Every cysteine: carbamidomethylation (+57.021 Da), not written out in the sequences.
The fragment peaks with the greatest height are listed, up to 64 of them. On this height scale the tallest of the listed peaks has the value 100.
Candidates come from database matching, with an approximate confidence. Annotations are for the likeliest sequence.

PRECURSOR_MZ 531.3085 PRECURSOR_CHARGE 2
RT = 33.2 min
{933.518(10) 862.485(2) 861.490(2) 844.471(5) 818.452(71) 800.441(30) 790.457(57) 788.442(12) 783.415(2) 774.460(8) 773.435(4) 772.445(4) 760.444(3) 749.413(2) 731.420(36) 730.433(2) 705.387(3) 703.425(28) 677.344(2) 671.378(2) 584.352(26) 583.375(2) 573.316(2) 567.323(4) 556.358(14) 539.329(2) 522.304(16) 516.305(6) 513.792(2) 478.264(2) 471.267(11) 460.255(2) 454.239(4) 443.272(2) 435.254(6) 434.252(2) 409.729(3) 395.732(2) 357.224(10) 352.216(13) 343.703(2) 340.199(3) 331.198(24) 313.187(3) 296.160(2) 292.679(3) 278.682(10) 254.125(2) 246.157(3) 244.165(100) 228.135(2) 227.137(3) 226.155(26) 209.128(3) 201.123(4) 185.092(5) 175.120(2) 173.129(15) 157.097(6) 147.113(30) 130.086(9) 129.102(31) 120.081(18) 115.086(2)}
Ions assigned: y2 244.165, b7 818.452, a7 790.457, b6 731.420, y1-H2O 129.102, b7-H2O 800.441, y1 147.113, a6 703.425, b5 584.352, y2-H2O 226.155, y3 331.198, immonium F 120.081, parent-H2O++ 522.304, a2 173.129, a5 556.358, b4 471.267, b3 357.224, y1-NH3 130.086, int(SP-CO) 157.097, int(SP) 185.092, y7-NH3 844.471, b5-NH3 567.323, b4-NH3 454.239, b2 201.123, b7++ 409.729, y2-NH3 227.137, y3-H2O 313.187, y6 705.387, b5++ 292.679, b3-NH3 340.199, y4 478.264, y4-H2O 460.255, y7 861.490, int(NL) 228.135, a4 443.272
Assignment: SLRNLFSPK
Confidence: near certain, 99%
Modifications: none
Elemental formula: C48H80N14O13
Calculated mass: 1060.6029 Da
Error: -0.5 ppm
Matched intensity: 84%
Backbone bonds with an ion: 7 of 8
Observed mass: 1060.602 Da
Order not shown by the fragments: S1-L2

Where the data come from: Recorded for this sample: run type: standard. The peptide ions were fragmented by HCD. Material: synthetic peptides.